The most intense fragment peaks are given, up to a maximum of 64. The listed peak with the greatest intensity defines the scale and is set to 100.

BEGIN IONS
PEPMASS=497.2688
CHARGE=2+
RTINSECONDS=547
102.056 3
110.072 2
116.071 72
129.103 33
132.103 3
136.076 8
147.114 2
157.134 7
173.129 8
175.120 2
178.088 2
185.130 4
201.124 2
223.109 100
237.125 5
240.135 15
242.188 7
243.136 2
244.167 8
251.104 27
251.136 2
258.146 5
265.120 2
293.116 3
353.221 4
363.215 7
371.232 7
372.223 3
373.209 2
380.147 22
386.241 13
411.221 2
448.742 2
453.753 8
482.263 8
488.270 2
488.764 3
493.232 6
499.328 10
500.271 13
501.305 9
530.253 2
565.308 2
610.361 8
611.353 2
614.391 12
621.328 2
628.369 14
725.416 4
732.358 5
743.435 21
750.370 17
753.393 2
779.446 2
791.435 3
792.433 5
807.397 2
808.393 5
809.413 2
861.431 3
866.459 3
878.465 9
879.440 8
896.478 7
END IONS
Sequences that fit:
1. SYELKEKP, 0.99
Mass error: +5.2 ppm
Explained intensity: 73%
Bond coverage: 7 of 7
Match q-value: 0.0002
Protein's organism: Acididesulfobacillus acetoxydans
Precursor neutral mass: 992.523 Da
Interpreted peaks: 116.07 = y1; 244.17 = y2; 373.21 = y3; 501.31 = y4; 614.39 = y5; 743.44 = y6; 372.22 = y6++; 453.75 = y7++; 251.10 = b2; 380.15 = b3; 493.23 = b4; 621.33 = b5; 750.37 = b6; 878.47 = b7; 363.22 = y6-H2O++; 732.36 = b6-H2O; 223.11 = a2; 240.14 = int KE-H2O; 242.19 = int LK; 243.14 = int EL; 258.15 = int KE; 265.12 = int YE-CO; 293.12 = int YE; 353.22 = int ELK-H2O; 371.23 = int ELK; 386.24 = int KEK; 499.33 = int LKEK; 500.27 = int ELKE; 102.06 = imm E; 136.08 = imm Y

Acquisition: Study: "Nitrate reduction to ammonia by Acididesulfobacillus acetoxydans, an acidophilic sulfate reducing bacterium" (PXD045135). Sample from Acididesulfobacillus acetoxydans. Recorded for this sample: strain: DSM 29876; material: cells; medium: anoxic basal medium with glycerol and yeast extract; time: mid-exponential phase; treatment: nitrate as electron acceptor (20 mM nitrate). Digestion of the proteins employed trypsin. MS/MS on Orbitrap Exploris 480, fragmentation by HCD.